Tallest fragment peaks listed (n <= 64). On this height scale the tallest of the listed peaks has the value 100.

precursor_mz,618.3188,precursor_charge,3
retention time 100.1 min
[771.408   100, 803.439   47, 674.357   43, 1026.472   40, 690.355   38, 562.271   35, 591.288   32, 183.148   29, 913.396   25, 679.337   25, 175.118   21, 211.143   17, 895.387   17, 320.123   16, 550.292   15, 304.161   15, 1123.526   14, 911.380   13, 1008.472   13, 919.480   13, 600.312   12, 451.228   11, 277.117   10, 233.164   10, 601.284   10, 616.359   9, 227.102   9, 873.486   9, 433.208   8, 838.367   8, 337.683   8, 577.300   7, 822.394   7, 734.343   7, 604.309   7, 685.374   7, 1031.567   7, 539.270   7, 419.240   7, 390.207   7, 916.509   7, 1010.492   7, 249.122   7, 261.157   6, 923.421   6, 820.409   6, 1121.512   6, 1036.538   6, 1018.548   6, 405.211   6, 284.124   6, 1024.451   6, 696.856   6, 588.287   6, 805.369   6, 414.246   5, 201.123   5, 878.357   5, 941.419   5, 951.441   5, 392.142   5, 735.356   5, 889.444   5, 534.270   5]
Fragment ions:
- 175.118: y1 +R
- 414.246: y4 +AAP
- 577.300: y5 +Y
- 674.357: y6 +P
- 337.683: y6 2+
- 771.408: y7 +P
- 1031.567: y9 +FL
- 822.394: b8
- 889.444: y16-H2O 2+
- 805.369: b8-NH3
- 951.441: b9-H2O
Candidates:
* GNAVSM[Oxidation]FVFLPPYAAPR: 90%
Modifications: oxidation on M6
Calculated mass: 1851.9342 Da
Bond coverage: 6 of 16
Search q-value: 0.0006

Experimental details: Conditions of this sample: organism: Cuerna striata; material: spermatostyles (pooled from several males); extract: SDS-PAGE gel slice, in-gel tryptic digest; fraction: gel slice 2. Digestion: trypsin. Instrument: Orbitrap Fusion Lumos.